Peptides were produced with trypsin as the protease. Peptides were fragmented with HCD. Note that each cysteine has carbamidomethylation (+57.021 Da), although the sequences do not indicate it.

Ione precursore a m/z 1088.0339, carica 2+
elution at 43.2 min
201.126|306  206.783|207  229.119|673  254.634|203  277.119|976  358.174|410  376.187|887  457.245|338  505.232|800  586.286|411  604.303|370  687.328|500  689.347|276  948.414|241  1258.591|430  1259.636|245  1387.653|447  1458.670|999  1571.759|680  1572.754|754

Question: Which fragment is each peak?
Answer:
- 457.245: y3
- 586.286: y4
- 687.328: y5
- 1258.591: y10
- 1387.653: y11
- 1458.670: y12
- 1571.759: y13
- 229.119: b2
- 376.187: b3
- 505.232: b4
- 604.303: b5
- 358.174: b3-H2O
- 1572.754: b14-NH3
- 201.126: a2
- 277.119: internal FE

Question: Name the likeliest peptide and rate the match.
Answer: EVFEVLAENTENITEYFK
Match confidence: 99%